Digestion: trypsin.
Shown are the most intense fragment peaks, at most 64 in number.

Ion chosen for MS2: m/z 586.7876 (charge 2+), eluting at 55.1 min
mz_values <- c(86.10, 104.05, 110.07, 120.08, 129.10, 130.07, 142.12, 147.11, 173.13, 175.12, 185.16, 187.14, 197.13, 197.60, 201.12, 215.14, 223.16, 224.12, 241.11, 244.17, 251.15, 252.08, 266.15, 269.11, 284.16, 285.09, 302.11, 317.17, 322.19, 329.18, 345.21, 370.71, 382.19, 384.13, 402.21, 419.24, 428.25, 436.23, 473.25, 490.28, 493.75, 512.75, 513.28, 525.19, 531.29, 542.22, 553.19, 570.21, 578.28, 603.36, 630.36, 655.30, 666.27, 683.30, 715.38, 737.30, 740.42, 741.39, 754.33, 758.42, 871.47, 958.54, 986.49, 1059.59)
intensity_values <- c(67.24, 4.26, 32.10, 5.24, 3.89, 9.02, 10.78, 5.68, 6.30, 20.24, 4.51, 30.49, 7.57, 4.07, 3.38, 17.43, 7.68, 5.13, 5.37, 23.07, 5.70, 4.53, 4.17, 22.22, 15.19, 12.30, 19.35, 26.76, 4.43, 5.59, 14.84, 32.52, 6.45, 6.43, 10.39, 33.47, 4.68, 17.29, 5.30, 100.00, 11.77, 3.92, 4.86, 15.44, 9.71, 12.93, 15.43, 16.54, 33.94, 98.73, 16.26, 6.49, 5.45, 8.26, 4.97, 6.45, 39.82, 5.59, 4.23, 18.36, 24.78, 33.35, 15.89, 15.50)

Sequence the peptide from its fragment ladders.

The precursor appears at m/z 586.7876 with charge 2+; its neutral mass is 1171.561 Da.

From the C-terminus, the y series, with water plus one proton (19.018) as its origin:
y1 175.12: +156.10 = R
y2 322.19: +147.07 = F
y3 419.24: +97.05 = P
y4 490.28: +71.04 = A
y5 603.36: +113.08 = L/I
y6 740.42: +137.06 = H
y7 871.47: +131.05 = M
y8 986.49: +115.02 = D
Final y -> MH+: 186.08 = W

Starting from a proton (1.007), the b series reads from the N-terminus:
b2 302.11: +301.10 = a gap that fits D + W (order open)
b4 570.21: +268.10 = a gap that fits H + M (order open)
b5 683.30: +113.09 = L/I
b6 754.33: +71.03 = A
From the end of the b ladder to the whole peptide (MH+, less water): 400.23 = residues left unassigned

The spectrum matches WDMHIAPFR, whose calculated mass is 1171.560 Da. Caveat: nothing in these steps tells L from I.

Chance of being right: 99%
Identified fragments:
immonium L/I 86.10
immonium M 104.05
immonium H 110.07
immonium F 120.08
y1 175.12
HI-28 internal 223.16
MH-28 internal 241.11
HI internal 251.15
MH internal 269.11
b2 302.11
y2 322.19
y6(2+) 370.71
MHI internal 382.19
DMH internal 384.13
y3-17 402.21
y3 419.24
y7(2+) 436.23
y4-17 473.25
y4 490.28
y8(2+) 493.75
a4 542.22
b4 570.21
prec-17(2+) 578.28
y5 603.36
a5 655.30
b5 683.30
y6 740.42
b6 754.33
y7 871.47
y8 986.49
Looks chimeric with: ITSLQVWTPK/2 at m/z 586.84, with y1 147.11, b2 215.14, y2 244.17, y3 345.21, y4 531.29, y5 630.36, y6 758.42, y8 958.54, y9 1059.59